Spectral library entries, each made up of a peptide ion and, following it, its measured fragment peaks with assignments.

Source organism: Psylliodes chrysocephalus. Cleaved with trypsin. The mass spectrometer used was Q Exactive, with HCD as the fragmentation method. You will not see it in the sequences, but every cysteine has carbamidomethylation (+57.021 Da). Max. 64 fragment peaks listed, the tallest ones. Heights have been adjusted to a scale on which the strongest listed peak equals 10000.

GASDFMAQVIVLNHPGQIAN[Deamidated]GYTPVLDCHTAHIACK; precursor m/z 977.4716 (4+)
#1 299.172;2512 int AQV
#2 307.142;3170 y2+
#3 313.114;2492 b4-H2O+
#4 331.123;3587 b4+
#5 350.133;2784 int SDF
#6 378.181;4448 y3+
#7 430.207;1663
#8 433.171;1759
#9 450.196;3162 a5+
#10 453.344;4379
#11 460.183;2238 b5-H2O+
#12 478.195;5516 b5+
#13 491.261;1920 y4+
#14 533.230;1821
#15 549.251;3790 y9++
#16 591.223;2346 b6-H2O+
#17 609.234;4003 b6+
#18 662.256;1618 b7-H2O+
#19 663.305;2472 y11++
#20 680.273;3505 b7+
#21 761.368;9066 y13++
#22 800.408;2143 y7+
#23 808.711;1959 y22+++
#24 812.394;2191
#25 892.428;2400 y24+++
#26 893.073;1774
#27 907.404;2774 b9+
#28 921.936;5280 y16++
#29 922.925;2024
#30 930.125;3479 y25+++
#31 930.445;5597
#32 963.143;4212 y26+++
#33 979.450;3176 y17++
#34 995.488;2622
#35 1000.819;8968 y27+++
#36 1001.836;3111
#37 1006.520;2054
#38 1014.967;2195 y18++
#39 1033.848;4805 y28+++
#40 1034.176;10000 y28+++ isotope
#41 1070.857;4663
#42 1071.522;4602 y19++
#43 1076.527;3097 y29+++
#44 1076.859;6836 y29+++ isotope
#45 1094.552;2606
#46 1094.859;2108
#47 1097.508;2660 y9+
#48 1100.206;5138 y30+++
#49 1119.551;1620 b11+
#50 1138.542;2295
#51 1143.885;2618 y31+++
#52 1209.554;2482
#53 1212.570;9163 y22++
#54 1281.620;2128
#55 1325.620;2100 y11+
#56 1326.602;1715
#57 1338.630;2218
#58 1347.645;1770
#59 1394.689;2112 y25++
#60 1395.144;1945
#61 1444.173;2067
#62 1500.717;2417 y27++
#63 1521.724;5102 y13+
#64 1842.816;1932
Estimated confidence: 0.98